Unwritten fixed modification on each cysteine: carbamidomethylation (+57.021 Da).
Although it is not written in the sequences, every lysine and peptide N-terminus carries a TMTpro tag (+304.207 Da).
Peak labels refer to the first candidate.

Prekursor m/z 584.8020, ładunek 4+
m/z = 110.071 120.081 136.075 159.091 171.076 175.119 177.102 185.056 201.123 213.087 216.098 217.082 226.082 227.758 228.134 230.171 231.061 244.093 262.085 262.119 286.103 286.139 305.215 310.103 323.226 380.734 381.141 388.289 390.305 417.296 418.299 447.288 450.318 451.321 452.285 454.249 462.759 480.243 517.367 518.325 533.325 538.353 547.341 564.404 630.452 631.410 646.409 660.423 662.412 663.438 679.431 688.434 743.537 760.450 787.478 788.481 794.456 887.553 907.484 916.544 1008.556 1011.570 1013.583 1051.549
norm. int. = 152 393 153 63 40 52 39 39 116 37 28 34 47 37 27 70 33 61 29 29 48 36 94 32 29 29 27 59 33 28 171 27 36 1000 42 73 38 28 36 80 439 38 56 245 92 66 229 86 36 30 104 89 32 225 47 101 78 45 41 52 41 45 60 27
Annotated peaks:
y1+: 451.321
y2+: 564.404
y3+: 679.431
y4+: 794.456
b1+: 418.299
b2+: 533.325
b3+: 646.409
b4+: 760.450
b5+: 907.484
b7+: 1051.549
y3-NH3+: 662.412
a1+: 390.305
int. NE-CO: 216.098
int. TD: 217.082
int. NE-H2O: 226.082
int. IN: 228.134
int. DD: 231.061
int. NE: 244.093
int. NM(+15.99): 262.085
int. FN: 262.119
imm. F: 120.081
intact tag: 305.215
Sequence: IDINM(+15.99)SGFNETDDLK (confident)
Elemental formula: C88[13C]14H164N20[15N]4O35S
Mass error: -3.2 ppm
Share of listed intensity explained: 59%
Bonds covered: 10 of 14
From protein: Plastin-3 (PLS3, P13797)
Species: Homo sapiens
Neutral mass: 2335.179 Da
Order not shown by the fragments: S6-G7, F8-T11

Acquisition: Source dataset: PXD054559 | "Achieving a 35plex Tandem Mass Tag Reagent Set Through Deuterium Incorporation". organism=Homo sapiens. Enzyme used for proteolysis: trypsin. The spectra were recorded with HCD fragmentation.